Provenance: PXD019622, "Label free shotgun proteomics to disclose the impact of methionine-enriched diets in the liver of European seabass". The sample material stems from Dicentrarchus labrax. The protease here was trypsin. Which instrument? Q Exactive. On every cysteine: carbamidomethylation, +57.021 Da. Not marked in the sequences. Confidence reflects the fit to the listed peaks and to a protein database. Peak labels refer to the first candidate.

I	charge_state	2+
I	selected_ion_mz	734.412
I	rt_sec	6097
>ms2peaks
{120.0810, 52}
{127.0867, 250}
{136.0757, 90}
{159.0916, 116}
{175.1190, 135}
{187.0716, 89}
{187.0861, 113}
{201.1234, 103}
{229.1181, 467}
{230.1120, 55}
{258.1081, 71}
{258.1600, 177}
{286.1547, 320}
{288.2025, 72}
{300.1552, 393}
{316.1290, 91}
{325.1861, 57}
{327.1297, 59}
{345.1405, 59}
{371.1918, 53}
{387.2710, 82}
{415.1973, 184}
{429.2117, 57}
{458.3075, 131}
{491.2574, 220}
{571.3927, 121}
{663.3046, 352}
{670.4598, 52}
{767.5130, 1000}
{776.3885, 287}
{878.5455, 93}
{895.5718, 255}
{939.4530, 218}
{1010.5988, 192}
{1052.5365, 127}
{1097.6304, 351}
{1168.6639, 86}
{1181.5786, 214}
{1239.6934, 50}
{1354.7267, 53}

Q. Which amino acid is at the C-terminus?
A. That is arginine (R).

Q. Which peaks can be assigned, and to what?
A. y1 at 175.12 | y2 at 288.20 | y3 at 387.27 | y4 at 458.31 | y5 at 571.39 | y6 at 670.46 | y7 at 767.51 | y8 at 895.57 | y9 at 1010.60 | y10 at 1097.63 | y11 at 1168.66 | y12 at 1239.69 | y13 at 1354.73 | b2 at 229.12 | b3 at 300.16 | b4 at 371.19 | y8-17 at 878.55 | a2 at 201.12 | internal DA at 187.07 | internal AAS at 230.11 | internal DAA at 258.11 | internal QPV at 325.19 | internal DAAS at 345.14

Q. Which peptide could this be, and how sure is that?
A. IDAASDQPVLAVLR
Probability: 99%
Probable co-eluting peptide: VWELYIGDTQSR/2 at m/z 733.87, with b2 at 286.15 | b3 at 415.20 | y4 at 491.26 | y6 at 663.30 | y7 at 776.39 | y8 at 939.45 | y9 at 1052.54 | y10 at 1181.58